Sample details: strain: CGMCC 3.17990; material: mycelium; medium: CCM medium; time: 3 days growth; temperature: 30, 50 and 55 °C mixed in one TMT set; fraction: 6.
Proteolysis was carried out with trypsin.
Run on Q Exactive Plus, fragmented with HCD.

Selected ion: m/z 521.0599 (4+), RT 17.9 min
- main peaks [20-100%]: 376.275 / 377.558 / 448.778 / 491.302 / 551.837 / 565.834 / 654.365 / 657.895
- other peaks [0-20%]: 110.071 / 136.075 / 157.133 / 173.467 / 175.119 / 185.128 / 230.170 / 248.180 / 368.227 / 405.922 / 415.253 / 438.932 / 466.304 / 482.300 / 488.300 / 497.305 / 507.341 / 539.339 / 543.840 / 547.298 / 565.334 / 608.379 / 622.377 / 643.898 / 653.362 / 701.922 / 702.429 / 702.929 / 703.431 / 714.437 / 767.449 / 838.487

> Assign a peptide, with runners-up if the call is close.
#1 [TMT6plex]-LNRPVSPHLAIYDK[TMT6plex] (almost certain)

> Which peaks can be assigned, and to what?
[(110.071, "immonium H"), (136.075, "immonium Y"), (157.133, "int(LA-CO)"), (185.128, "int(LA)"), (230.170, "tag ion"), (376.275, "y1"), (377.558, "b8³⁺"), (415.253, "b9³⁺"), (438.932, "b10³⁺"), (448.778, "b6²⁺"), (488.300, "b7-H2O²⁺"), (491.302, "y2"), (497.305, "b7²⁺"), (565.834, "b8²⁺"), (622.377, "b9²⁺"), (654.365, "y3"), (657.895, "b10²⁺"), (714.437, "b11²⁺"), (767.449, "y4"), (838.487, "y5")]

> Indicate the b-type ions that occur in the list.
b6, b7, b8, b9, b10 and b11.

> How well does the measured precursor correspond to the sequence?
The error is -4.5 ppm, given a calculated m/z of 521.0622.

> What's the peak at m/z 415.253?
Ion b9³⁺ is the peak at m/z 415.253: the first 9 residues (LNRPVSPHL), charge 3+.

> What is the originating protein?
Succinate dehydrogenase cytochrome-like protein (CTHT_0027650, G0S771, Chaetomium thermophilum), residues 62 to 75.